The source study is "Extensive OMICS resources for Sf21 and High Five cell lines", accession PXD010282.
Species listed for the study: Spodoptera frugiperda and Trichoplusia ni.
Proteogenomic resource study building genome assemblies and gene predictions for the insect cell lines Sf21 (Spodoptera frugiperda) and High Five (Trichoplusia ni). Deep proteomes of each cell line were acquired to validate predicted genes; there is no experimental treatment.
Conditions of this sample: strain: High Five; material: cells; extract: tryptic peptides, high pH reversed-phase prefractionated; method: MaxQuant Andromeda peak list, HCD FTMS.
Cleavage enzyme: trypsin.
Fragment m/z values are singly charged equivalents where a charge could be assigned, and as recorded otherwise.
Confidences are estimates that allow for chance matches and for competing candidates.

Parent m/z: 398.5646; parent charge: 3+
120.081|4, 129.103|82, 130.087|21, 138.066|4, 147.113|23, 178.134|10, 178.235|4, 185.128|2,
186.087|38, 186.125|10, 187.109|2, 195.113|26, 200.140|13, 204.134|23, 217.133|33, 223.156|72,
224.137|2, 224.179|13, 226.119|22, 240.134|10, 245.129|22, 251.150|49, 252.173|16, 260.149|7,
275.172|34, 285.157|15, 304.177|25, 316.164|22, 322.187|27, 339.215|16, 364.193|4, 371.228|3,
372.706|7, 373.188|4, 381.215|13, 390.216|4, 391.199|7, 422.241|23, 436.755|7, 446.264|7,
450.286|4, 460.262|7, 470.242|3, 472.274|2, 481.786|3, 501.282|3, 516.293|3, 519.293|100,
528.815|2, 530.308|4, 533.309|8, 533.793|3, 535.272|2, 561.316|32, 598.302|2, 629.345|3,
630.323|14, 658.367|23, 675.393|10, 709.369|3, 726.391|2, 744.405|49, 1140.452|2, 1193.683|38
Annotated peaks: 147.113 y1 +K, 204.134 y2 +G, 275.172 y3 +A, 422.241 y4 +F, 519.293 y5 +P, 260.149 y5^2, 744.405 y7 +PQ, 372.706 y7^2, 436.755 y8^2 +K, 472.274 y9^2 +A, 528.815 y10^2 +I, 251.150 b2 +HI, 322.187 b3 +A, 450.286 b4 +K, 675.393 b6 +PQ, 460.262 b8^2 +PF, 129.103 y1-H2O, 130.087 y1-NH3, 186.125 y2-H2O, 187.109 y2-NH3, 630.323 y6-NH3, 364.193 y7-NH3^2, 304.177 b3-H2O, 217.133 b4-NH3^2, 530.308 b5-NH3, 658.367 b6-NH3, 223.156 a2, 1193.683 prec, 185.128 int. IA, 200.140 int. AK, 226.119 int. PQ, 245.129 int. PF, 316.164 int. PFA, 373.188 int. QPF, 470.242 int. PQPF, 598.302 int. PQPFAG, 120.081 imm(F)
Possible sequences: {"HIAKPQPFAGK": "99%"}
Monoisotopic mass: 1192.6717 Da | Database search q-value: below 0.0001 | Species: Trichoplusia ni | Measured neutral mass: 1192.672 Da | Residues the ladder does not order: P5-Q6